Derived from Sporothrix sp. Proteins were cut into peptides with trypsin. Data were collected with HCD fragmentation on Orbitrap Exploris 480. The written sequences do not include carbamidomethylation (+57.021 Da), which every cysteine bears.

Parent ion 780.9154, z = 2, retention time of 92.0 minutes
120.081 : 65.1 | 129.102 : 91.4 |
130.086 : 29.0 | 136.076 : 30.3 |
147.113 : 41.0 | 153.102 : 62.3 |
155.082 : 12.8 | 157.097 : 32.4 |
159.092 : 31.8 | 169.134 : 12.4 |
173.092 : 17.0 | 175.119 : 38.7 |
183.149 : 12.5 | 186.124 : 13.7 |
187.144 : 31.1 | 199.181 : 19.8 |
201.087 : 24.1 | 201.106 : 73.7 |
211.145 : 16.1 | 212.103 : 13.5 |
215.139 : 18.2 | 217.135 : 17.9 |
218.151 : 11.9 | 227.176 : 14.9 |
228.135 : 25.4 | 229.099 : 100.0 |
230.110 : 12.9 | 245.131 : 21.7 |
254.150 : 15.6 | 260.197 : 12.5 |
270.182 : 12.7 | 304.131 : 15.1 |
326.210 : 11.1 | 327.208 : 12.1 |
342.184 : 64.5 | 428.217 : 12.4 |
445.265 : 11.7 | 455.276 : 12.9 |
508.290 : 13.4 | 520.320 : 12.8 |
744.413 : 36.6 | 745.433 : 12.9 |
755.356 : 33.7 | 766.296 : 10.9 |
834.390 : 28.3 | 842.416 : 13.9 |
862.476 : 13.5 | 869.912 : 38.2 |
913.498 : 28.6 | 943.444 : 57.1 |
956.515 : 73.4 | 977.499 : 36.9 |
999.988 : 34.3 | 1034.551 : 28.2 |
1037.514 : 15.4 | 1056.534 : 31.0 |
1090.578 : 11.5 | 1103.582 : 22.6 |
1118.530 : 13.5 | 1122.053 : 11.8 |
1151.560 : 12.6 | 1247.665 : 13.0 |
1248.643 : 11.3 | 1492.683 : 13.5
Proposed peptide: EAINVEQAFEVIAK (prob. 0.90)
Mods: none
Mass error: -2.1 ppm
Assignments: 120.081: Imm-F; 129.102: y1-H2O; 130.086: y1-NH3; 147.113: y1; 173.092: a2; 201.087: b2; 218.151: y2; 428.217: b4; 1034.551: y9; 1247.665: y11